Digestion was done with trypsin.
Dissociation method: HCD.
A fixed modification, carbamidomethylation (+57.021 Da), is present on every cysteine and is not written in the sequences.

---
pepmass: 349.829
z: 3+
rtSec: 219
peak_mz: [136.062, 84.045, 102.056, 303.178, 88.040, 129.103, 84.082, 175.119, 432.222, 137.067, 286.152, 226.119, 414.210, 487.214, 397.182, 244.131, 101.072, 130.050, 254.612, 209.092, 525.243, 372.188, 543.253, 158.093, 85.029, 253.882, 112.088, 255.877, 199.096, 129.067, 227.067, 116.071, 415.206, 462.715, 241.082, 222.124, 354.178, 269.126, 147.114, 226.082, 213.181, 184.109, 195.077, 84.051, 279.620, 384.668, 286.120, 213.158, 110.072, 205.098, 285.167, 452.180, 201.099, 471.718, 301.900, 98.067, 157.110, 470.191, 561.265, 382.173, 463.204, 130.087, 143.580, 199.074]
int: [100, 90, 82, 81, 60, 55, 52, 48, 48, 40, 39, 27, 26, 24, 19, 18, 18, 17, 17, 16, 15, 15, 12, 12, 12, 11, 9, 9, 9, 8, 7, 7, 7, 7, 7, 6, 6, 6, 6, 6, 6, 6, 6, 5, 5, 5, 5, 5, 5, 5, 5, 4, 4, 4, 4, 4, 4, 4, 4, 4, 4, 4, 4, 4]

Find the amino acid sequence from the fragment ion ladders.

Precursor m/z 349.829 at 3+ works out to 1046.465 Da neutral mass.

y-ion ladder, read starting at the C-terminus, from H2O plus a proton (19.018):
y1 175.119: +156.101 = R
y2 303.178: +128.059 = Q
y3 432.222: +129.044 = E
y4 561.265: +129.043 = E
Taking the last y ion from MH+ leaves 486.21 = an open gap

For the b series, read from the N-terminus and start from a proton (1.007):
b2 244.131: +243.124 = a gap that may be D + K, or R + S (this step gives no order)
b3 372.188: +128.057 = Q
b4 487.214: +115.026 = D

Sequence with mass gaps: (243.124 Da)QDEEQR.

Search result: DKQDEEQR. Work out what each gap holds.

243.124: DK, 243.122 by calculation
Whole peptide: calculated 1046.463 Da, measured 1046.465.

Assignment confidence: 0.99
Explained peaks:
* 175.119 = y1
* 303.178 = y2
* 432.222 = y3
* 561.265 = y4
* 244.131 = b2
* 372.188 = b3
* 487.214 = b4
* 157.110 = y1-H2O
* 158.093 = y1-NH3
* 285.167 = y2-H2O
* 286.152 = y2-NH3
* 143.580 = y2-NH3++
* 414.210 = y3-H2O
* 543.253 = y4-H2O
* 226.119 = b2-H2O
* 354.178 = b3-H2O
* 470.191 = b4-NH3
* 88.040 = a1
* 84.045 = imm E-H2O
* 84.082 = imm K-NH3
* 101.072 = imm Q
* 102.056 = imm E
* 112.088 = imm R-NH3